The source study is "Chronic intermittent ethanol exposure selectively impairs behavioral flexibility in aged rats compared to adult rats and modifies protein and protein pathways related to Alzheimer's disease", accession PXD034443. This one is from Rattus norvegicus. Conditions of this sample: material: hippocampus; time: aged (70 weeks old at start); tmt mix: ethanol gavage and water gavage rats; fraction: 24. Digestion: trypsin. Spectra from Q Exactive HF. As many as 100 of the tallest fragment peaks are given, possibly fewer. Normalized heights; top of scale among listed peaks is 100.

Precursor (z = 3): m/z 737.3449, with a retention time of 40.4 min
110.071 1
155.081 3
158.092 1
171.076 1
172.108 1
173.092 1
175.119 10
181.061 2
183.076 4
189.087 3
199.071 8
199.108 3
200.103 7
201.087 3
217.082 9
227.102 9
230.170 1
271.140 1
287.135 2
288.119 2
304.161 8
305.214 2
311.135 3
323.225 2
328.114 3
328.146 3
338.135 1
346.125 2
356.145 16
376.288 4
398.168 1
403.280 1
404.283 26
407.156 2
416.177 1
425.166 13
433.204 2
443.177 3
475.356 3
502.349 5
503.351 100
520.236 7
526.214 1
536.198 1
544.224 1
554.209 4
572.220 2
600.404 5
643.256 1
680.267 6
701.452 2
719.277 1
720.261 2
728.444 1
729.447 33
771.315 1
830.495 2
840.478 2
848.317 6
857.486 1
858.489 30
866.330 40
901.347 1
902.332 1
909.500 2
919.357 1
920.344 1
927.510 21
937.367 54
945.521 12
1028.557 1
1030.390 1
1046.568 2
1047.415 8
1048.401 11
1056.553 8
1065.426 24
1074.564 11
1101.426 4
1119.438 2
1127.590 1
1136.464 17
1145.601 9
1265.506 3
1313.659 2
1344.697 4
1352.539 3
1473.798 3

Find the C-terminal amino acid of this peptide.
Arginine, symbol R.

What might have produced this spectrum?
(tmtpro)-VVPEESEAQAEGC(cam)SEER
Est. probability: 99%

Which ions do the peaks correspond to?
158.092 [y1-NH3] | 172.108 [int. AQ-CO] | 173.092 [int. EA-CO] | 175.119 [y1] | 183.076 [int. EA-H2O] | 189.087 [int. ES-CO] | 199.071 [int. ES-H2O] | 199.108 [int. PE-CO] | 200.103 [int. AQ] | 201.087 [int. EA] | 217.082 [int. ES] | 227.102 [int. PE] | 271.140 [int. AQA] | 287.135 [y2-NH3] | 288.119 [int. SEA] | 304.161 [y2] | 305.214 [tag ion] | 328.114 [int. EES-H2O] | 338.135 [int. PEE-H2O] | 346.125 [int. EES] | 356.145 [int. PEE] | 376.288 [a1] | 404.283 [b1] | 416.177 [y3-NH3] | 433.204 [y3] | 443.177 [int. PEES] | 475.356 [a2] | 503.351 [b2] | 520.236 [y4] | 572.220 [int. PEESE] | 600.404 [b3] | 643.256 [int. PEESEA] | 680.267 [y5] | 701.452 [a4] | 719.277 [y6-H2O] | 720.261 [y6-NH3] | 729.447 [b4] | 830.495 [a5] | 840.478 [b5-H2O] | 848.317 [y7-H2O] | 858.489 [b5] | 866.330 [y7] | 919.357 [y8-H2O] | 920.344 [y8-NH3] | 927.510 [b6-H2O] | 937.367 [y8] | 945.521 [b6] | 1046.568 [a7] | 1047.415 [y9-H2O] | 1048.401 [y9-NH3] | 1056.553 [b7-H2O] | 1065.426 [y9] | 1074.564 [b7] | 1119.438 [y10-NH3] | 1127.590 [b8-H2O] | 1136.464 [y10] | 1145.601 [b8] | 1265.506 [y11] | 1344.697 [b10] | 1352.539 [y12]

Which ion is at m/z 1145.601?
m/z 1145.601 is b8: the first 8 residues (VVPEESEA), charge 1+.